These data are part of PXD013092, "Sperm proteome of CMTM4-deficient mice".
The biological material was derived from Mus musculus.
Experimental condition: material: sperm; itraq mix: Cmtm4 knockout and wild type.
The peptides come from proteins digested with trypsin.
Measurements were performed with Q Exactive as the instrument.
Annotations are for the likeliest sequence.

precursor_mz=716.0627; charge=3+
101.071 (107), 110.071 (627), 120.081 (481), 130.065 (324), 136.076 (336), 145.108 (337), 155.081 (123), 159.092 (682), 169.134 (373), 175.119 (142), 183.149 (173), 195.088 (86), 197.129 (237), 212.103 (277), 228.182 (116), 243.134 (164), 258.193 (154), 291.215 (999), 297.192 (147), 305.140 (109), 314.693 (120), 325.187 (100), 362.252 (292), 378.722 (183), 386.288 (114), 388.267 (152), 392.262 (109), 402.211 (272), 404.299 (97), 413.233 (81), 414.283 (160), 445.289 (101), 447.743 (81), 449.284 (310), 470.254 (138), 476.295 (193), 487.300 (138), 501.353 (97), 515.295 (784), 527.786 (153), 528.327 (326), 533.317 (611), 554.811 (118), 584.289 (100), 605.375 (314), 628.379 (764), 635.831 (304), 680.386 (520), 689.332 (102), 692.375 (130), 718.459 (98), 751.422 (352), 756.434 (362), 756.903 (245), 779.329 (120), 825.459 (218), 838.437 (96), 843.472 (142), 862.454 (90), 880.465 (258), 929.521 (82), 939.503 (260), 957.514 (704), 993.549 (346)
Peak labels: {"291.215": "y1", "362.252": "y2", "476.295": "y3", "533.317": "y4", "680.386": "y5", "751.422": "y6", "880.465": "y7", "993.549": "y8", "402.211": "b2", "515.295": "b3", "628.379": "b4", "756.434": "b5", "843.472": "b6", "957.514": "b7", "862.454": "y7-H2O", "825.459": "b6-H2O", "939.503": "b7-H2O", "487.300": "a3", "929.521": "a7", "169.134": "int PV-CO", "197.129": "int PV", "212.103": "int NP", "243.134": "int LE", "101.071": "imm. Q", "120.081": "imm. F", "145.108": "tag ion"}
Leading candidate: [+144.1021]-EQLLQSNPVLEAFGNAK[+144.1021] 99%
Molecular formula: C90[13C]6H156N24[15N]2O29
Monoisotopic mass: 2145.1674 Da
Error: -0.5 ppm
Explained intensity: 57%
Measured neutral mass: 2145.166 Da
Stretches of unproven order: E1-Q2, P8-V9